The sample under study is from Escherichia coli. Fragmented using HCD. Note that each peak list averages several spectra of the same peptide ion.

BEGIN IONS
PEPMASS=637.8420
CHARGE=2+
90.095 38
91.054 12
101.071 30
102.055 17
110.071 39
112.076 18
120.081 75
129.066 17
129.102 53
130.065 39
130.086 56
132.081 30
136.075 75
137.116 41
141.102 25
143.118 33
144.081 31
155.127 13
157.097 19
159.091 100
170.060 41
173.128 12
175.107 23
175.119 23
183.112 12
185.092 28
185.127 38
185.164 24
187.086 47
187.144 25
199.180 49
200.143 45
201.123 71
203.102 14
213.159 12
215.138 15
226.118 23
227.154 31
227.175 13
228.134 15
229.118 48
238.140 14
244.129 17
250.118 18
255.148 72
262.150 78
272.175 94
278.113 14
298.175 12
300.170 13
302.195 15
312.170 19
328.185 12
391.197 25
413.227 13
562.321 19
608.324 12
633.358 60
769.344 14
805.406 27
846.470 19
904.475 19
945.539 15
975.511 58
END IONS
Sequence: WIGIGDYTIR(+10.01)A
Assignment confidence: high
Modified residues: a heavy SILAC label on R10
Molecular formula: C53[13C]6H89N11[15N]4O16
Theoretical neutral mass: 1273.6694 Da
Intensity explained: 22%
Species: Escherichia coli
Fragment ions:
159.091 immonium W
272.175 a2
136.075 immonium Y
633.358 y5
975.511 y9
805.406 b7
228.134 GIG internal
300.170 b2